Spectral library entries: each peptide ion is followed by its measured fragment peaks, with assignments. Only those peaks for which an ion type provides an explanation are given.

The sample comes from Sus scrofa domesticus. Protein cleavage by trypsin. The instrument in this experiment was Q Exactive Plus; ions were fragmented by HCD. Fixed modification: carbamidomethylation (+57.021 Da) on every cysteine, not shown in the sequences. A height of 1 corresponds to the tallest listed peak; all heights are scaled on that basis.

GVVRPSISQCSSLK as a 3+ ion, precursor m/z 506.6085
101.071 = 0.06 immonium Q
129.102 = 1.00 a2
130.086 = 0.11 y1-NH3
133.043 = 0.07 immonium C(cam)
147.113 = 0.17 y1
157.097 = 0.16 b2
201.123 = 0.05 internal SI
216.097 = 0.07 internal SQ
256.176 = 0.06 internal VR
260.197 = 0.07 y2
317.090 = 0.07 internal CSS-H2O
335.102 = 0.02 internal CSS
347.228 = 0.08 y3
352.674 = 0.04 y6-H2O^2+
405.195 = 0.05 y7^2+
412.266 = 0.06 b4
434.260 = 0.11 y4
440.261 = 0.05 internal VRPS
568.354 = 0.06 a6
578.340 = 0.16 b6-H2O
594.290 = 0.38 y5
596.351 = 0.35 b6
631.828 = 0.07 y11^2+
672.357 = 0.08 y12-H2O^2+
681.364 = 0.46 y12^2+
681.437 = 0.21 a7
704.337 = 0.03 y6-H2O
705.325 = 0.13 y6-NH3
709.435 = 0.29 b7
722.351 = 0.13 y6
792.353 = 0.04 y7-NH3
796.461 = 0.03 b8
809.380 = 0.29 y7
Confidence: confident

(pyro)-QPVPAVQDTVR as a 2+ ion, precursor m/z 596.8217
175.119 = 0.39 y1
181.096 = 0.19 a2
209.092 = 0.22 b2
268.165 = 0.17 internal VPA
405.212 = 0.16 b4
443.242 = 0.88 y8^2+
490.260 = 0.39 y4
618.318 = 0.64 y5
717.388 = 1.00 y6
788.426 = 0.41 y7
885.480 = 0.79 y8
Confidence: confident